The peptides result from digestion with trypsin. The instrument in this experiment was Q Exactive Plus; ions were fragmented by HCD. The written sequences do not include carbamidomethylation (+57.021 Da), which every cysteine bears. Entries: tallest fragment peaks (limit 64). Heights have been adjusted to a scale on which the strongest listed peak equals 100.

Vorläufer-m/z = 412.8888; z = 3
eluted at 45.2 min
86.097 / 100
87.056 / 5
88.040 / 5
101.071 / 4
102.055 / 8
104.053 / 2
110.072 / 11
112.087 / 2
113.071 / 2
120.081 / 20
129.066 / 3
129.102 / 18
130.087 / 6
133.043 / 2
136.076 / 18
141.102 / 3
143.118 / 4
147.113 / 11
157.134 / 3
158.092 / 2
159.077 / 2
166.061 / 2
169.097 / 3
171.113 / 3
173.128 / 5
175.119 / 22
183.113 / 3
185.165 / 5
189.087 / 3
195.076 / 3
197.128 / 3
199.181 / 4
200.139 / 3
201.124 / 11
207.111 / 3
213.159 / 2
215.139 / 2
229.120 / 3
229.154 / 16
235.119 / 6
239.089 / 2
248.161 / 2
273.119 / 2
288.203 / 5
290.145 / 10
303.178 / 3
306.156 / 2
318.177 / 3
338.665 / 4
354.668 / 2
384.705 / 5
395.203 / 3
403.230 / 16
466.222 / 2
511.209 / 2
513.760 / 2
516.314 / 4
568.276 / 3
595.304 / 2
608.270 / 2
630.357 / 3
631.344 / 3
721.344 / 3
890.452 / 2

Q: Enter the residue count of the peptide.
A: It has 10 residues.

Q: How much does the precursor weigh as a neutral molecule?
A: 1235.645 Da [(m/z − 1.00728) × 3].

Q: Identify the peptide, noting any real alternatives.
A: LPHCVNIIDR
Est. probability: 0.99

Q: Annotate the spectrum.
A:
| m/z | ion |
|---|---|
| 86.097 | Imm-L/I |
| 87.056 | Imm-N |
| 88.040 | Imm-D |
| 110.072 | Imm-H |
| 112.087 | Imm-R-NH3 |
| 133.043 | Imm-C(cam) |
| 158.092 | y(1)-NH3 |
| 175.119 | y(1) |
| 201.124 | int(ID-CO) |
| 229.120 | int(ID) |
| 235.119 | int(PH) |
| 273.119 | y(2)-NH3 |
| 290.145 | y(2) |
| 403.230 | y(3) |
| 511.209 | int(HCVN) |
| 513.760 | y(8)++ |
| 516.314 | y(4) |
| 630.357 | y(5) |
| 721.344 | b(6) |

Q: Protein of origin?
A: Ubiquitin-like 1-activating enzyme E1A (GL50803_0010661, A8BBP6, Giardia intestinalis), residues 727 to 736.